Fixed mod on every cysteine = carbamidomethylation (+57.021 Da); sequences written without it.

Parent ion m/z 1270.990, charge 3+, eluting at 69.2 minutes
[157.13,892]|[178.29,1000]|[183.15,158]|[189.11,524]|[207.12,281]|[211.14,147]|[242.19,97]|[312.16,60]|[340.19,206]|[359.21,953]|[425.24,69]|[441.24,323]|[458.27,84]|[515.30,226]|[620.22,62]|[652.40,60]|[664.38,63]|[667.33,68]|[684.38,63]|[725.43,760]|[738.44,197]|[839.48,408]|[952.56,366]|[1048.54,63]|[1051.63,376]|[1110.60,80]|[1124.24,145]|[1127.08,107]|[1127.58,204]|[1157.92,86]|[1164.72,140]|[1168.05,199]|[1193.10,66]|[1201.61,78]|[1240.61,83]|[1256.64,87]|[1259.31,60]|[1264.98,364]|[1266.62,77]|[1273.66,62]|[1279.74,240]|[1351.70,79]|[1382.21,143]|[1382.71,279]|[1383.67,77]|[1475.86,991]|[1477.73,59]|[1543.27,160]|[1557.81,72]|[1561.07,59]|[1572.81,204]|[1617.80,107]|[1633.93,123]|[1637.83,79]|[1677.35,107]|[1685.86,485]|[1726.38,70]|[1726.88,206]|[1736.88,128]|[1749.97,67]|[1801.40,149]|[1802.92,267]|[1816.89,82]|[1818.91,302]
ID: PIETPEGPNIGLINSLSVYAQTNEYGFLETPYRK [90%]
Formula: C173H264N42O55
Theoretical neutral mass: 3809.9152 Da
Explained intensity: 24%
Source protein: DNA-directed RNA polymerase subunit beta (rpoB, P0A8V4)
Organism: Escherichia coli
Cleavage: one end was not made by the enzyme
Order taken from the database: P1-I2, P5-E6, G7-I10, G11-I13, N14-Y19, A20-Q21, T22-E24, G26-E29, T30-K34
Peak labels:
664.38 → y5
1110.60 → y9
1273.66 → y10
1617.80 → y13
1816.89 → y15
1240.61 → y21++
1382.21 → y24++
1572.81 → y28++
1685.86 → y30++
1157.92 → y31+++
211.14 → b2
340.19 → b3
441.24 → b4
667.33 → b6
1048.54 → b10
1256.64 → y10-NH3
1677.35 → y30-NH3++
1201.61 → b12-NH3
183.15 → a2
1264.98 → parent-H2O+++
1382.71 → y24++ M+1

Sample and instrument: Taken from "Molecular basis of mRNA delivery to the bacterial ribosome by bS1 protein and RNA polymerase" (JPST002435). Sample origin: Escherichia coli. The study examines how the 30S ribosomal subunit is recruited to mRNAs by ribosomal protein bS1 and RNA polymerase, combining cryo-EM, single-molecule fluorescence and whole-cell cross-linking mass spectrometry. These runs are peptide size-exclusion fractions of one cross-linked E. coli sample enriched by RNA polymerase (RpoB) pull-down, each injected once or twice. Enzyme: trypsin. The measurements used Orbitrap Fusion Lumos as the mass spectrometer and HCD for fragmentation.